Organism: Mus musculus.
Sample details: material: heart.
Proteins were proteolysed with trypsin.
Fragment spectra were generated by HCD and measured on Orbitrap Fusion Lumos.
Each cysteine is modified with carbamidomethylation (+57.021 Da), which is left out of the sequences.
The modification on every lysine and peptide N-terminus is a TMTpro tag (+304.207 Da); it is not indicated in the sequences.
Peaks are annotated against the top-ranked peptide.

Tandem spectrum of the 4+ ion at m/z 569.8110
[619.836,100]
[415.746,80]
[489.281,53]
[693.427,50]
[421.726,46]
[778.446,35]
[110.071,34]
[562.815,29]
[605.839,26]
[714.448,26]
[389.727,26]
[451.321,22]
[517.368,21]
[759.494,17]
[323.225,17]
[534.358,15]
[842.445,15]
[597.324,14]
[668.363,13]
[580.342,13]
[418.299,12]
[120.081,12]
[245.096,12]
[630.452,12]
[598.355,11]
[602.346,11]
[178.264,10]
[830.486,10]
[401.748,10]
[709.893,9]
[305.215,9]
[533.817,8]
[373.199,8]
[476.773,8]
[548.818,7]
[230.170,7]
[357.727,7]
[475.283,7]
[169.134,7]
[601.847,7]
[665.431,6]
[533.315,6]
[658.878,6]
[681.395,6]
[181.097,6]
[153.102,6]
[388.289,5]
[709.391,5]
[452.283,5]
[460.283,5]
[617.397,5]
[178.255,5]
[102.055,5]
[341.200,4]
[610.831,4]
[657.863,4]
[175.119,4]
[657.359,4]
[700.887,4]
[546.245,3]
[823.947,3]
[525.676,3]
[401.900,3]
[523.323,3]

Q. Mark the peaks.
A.
110.071 → Imm-H
120.081 → Imm-F
245.096 → int PM(ox)
305.215 → cleaved tag
341.200 → y3-64^2+
373.199 → y3^2+
389.727 → y4-64^2+
415.746 → b5^2+
421.726 → y4^2+
451.321 → y1
452.283 → b1
489.281 → b6^2+
523.323 → b2
534.358 → y2-64
546.245 → int HFFN
562.815 → b7^2+
580.342 → b3
598.355 → y2
610.831 → b8-18^2+
619.836 → b8^2+
665.431 → a4
668.363 → b9^2+
681.395 → y3-64
693.427 → b4
709.391 → b10-17^2+
778.446 → y4-64
830.486 → b5
842.445 → y4

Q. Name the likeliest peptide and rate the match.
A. FAGLHFFNPVPM(ox)M(ox)K
Confidence: 0.99

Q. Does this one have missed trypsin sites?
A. No, none.